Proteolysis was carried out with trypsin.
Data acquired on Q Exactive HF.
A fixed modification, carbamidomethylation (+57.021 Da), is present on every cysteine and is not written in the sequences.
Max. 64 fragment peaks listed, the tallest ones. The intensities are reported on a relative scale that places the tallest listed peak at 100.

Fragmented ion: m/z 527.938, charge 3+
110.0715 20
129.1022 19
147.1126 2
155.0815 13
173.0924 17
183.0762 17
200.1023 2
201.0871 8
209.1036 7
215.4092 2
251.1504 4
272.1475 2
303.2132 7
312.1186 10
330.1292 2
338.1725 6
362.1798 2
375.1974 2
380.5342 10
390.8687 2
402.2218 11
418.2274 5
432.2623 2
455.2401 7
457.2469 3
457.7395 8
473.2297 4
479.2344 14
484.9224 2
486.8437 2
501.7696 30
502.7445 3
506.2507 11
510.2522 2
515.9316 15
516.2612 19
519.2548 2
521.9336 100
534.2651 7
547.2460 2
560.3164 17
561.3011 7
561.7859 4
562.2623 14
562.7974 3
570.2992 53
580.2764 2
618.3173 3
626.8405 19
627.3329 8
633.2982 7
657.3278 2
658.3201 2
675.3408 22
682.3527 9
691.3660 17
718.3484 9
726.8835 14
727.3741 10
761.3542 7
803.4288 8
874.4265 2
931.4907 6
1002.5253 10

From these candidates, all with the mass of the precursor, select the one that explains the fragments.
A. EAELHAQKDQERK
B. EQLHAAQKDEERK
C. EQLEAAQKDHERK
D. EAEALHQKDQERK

The answer is A. b and y ions matched: 19 for A, 6 for B, 5 for C and 15 for D.

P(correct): 99%
Marked peaks:
147.11 y1
303.21 y2
432.26 y3
560.32 y4
675.34 y5
338.17 y5 2+
803.43 y6
402.22 y6 2+
931.49 y7
1002.53 y8
501.77 y8 2+
570.30 y9 2+
626.84 y10 2+
418.23 y10 3+
691.37 y11 2+
726.88 y12 2+
484.92 y12 3+
201.09 b2
330.13 b3
580.28 b5
718.35 b12 2+
129.10 y1-H2O
272.15 y4-NH3 2+
657.33 y5-H2O
658.32 y5-NH3
457.25 y7-H2O 2+
457.74 y7-NH3 2+
561.30 y9-H2O 2+
561.79 y9-NH3 2+
682.35 y11-H2O 2+
183.08 b2-H2O
312.12 b3-H2O
562.26 b5-H2O
633.30 b6-H2O
761.35 b7-H2O
502.74 b9-H2O 2+
173.09 a2
521.93 p-H2O 3+
200.10 int AQ
209.10 int HA
251.15 int LH
110.07 H immonium